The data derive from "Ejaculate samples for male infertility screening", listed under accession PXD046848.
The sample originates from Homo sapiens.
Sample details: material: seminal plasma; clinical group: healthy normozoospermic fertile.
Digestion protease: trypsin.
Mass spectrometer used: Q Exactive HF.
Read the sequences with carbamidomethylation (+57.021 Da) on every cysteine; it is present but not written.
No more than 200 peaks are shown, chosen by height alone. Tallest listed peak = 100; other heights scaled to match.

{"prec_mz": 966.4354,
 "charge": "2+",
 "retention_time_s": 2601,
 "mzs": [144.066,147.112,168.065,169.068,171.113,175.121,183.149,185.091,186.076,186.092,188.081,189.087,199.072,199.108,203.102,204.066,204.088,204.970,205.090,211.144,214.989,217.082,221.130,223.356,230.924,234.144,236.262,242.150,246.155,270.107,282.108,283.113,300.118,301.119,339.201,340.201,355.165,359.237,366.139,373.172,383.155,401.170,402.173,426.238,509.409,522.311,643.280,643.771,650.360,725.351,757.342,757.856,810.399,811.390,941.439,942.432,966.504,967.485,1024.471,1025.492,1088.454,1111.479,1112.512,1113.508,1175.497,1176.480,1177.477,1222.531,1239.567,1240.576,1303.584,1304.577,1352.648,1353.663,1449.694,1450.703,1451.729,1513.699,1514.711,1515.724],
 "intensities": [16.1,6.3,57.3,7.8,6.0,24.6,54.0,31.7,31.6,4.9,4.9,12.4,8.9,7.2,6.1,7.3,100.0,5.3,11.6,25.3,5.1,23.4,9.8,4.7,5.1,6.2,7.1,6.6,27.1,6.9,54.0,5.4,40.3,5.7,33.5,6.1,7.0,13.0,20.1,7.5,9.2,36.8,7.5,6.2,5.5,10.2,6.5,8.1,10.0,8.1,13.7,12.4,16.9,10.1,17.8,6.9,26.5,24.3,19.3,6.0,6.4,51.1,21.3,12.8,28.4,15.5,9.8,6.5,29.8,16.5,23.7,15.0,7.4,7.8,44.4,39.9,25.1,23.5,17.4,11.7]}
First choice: DTTTPIQSM(+15.99)MCQYLAR [0.95]
Modifications: oxidation on M9; Formula: C79H130N22O28S3; Precursor error: -1.3 ppm; Explained intensity: 45%; Bonds covered: 12 of 15; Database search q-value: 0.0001; Protein: Glycodelin (PAEP, P09466); Residues: 127-142; Protein's organism: Homo sapiens; Neutral mass: 1930.856 Da; Stretches of unproven order: D1-T2, P5-I6
Explained peaks: y1 at 175.12; a2 at 189.09; b2-H2O at 199.07; b2 at 217.08; y2 at 246.16; b3-H2O at 300.12; b3-H2O isotope at 301.12; int. PIQ at 339.20; int. PIQ isotope at 340.20; y3 at 359.24; b4-H2O at 401.17; b4-H2O isotope at 402.17; int. PIQS at 426.24; y4 at 522.31; y10-H2O++ at 643.28; y10-NH3++ at 643.77; y5 at 650.36; y12-CH4SO++ at 725.35; y12++ at 757.34; y6 at 810.40; y7 at 941.44; y8-CH4SO at 1024.47; y8 at 1088.45; y9 at 1175.50; y10-CH4SO at 1239.57; y10-CH4SO isotope at 1240.58; y10 at 1303.58; y10 isotope at 1304.58; y11-CH4SO at 1352.65; y11-CH4SO isotope at 1353.66; y12-CH4SO at 1449.69; y12-CH4SO isotope at 1450.70; y12 at 1513.70; y12 isotope at 1514.71; y12 2nd isotope at 1515.72